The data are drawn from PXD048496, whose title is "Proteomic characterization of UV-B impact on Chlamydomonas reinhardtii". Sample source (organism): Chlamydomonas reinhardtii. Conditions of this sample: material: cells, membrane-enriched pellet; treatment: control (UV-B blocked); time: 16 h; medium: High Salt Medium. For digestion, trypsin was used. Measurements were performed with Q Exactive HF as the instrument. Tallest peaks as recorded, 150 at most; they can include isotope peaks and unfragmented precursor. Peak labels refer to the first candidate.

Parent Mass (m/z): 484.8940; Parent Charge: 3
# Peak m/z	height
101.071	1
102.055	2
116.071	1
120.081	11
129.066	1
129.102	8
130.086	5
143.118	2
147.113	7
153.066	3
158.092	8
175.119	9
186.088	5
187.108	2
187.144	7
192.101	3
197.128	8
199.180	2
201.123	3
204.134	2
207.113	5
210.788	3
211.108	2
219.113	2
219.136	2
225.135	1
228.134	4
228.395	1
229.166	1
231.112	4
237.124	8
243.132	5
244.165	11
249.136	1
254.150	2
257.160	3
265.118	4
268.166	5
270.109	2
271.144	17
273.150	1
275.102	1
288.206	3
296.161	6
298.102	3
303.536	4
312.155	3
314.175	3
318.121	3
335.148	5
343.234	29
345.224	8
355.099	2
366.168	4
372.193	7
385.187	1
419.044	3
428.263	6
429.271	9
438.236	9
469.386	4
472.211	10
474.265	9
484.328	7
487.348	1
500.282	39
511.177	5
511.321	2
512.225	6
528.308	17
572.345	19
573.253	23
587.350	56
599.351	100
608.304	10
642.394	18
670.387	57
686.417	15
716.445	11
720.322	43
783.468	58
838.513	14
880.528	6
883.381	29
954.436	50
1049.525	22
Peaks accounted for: {"175.119": "y_1 +R", "335.148": "y_2 +C[Carbamidomethyl]", "472.211": "y_3 +H", "573.253": "y_4 +T", "720.322": "y_5 +F", "883.381": "y_6 +Y", "954.436": "y_7 +A", "186.088": "b_2 +NA", "318.121": "y_2-NH3", "298.102": "b_3-NH3", "158.092": "a_2", "102.055": "imm. E", "120.081": "imm. F"}
Best match: NAELAAYFTHC[Carbamidomethyl]R - near certain
PTMs: carbamidomethylation on C11
Matched intensity: 22%
Bond coverage: 8 of 11
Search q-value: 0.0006
Taxon: Chlamydomonas reinhardtii
Precursor neutral mass: 1451.660 Da
Stretches of unproven order: N1-A2, E3-A5